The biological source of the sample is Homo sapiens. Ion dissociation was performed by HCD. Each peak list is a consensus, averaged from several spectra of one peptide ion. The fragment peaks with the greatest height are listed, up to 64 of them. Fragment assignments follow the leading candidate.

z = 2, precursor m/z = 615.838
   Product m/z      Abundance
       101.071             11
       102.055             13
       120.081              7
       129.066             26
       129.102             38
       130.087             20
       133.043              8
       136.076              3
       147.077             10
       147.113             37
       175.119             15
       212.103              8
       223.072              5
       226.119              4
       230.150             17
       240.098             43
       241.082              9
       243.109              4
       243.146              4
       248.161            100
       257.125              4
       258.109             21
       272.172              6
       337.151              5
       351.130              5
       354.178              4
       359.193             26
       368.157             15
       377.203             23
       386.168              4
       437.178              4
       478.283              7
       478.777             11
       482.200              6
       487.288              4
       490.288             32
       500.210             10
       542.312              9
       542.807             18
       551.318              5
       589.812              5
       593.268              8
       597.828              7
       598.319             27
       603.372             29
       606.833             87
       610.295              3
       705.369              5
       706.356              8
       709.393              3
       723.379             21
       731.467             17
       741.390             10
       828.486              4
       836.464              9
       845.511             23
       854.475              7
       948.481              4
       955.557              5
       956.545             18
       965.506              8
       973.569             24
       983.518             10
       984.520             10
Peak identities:
147.113 y1+ +K
248.161 y2+ +T
377.203 y3+ +E
490.288 y4+ +L
603.372 y5+ +L
731.467 y6+ +K
845.511 y7+ +N
973.569 y8+ +Q
487.288 y8++
551.318 y9++ +Q
258.109 b2+ +EQ
386.168 b3+ +Q
500.210 b4+ +N
741.390 b6+ +KL
854.475 b7+ +L
983.518 b8+ +E
129.102 y1-H2O+
130.087 y1-NH3+
230.150 y2-H2O+
359.193 y3-H2O+
828.486 y7-NH3+
955.557 y8-H2O+
956.545 y8-NH3+
478.283 y8-H2O++
478.777 y8-NH3++
542.312 y9-H2O++
542.807 y9-NH3++
240.098 b2-H2O+
241.082 b2-NH3+
368.157 b3-H2O+
482.200 b4-H2O+
610.295 b5-H2O+
723.379 b6-H2O+
836.464 b7-H2O+
965.506 b8-H2O+
102.055 a1+
606.833 parent-H2O++
243.109 internal QN
243.146 internal NK
257.125 internal QQ
101.071 Imm-Q
984.520 b8+ 13C
Likeliest peptide: EQQNKLLETK, probability 0.99
Elemental formula: C52H91N15O19
Monoisotopic mass: 1229.6616 Da
Explained intensity: 81%
Bonds covered: 9 of 9
Stretches of unproven order: none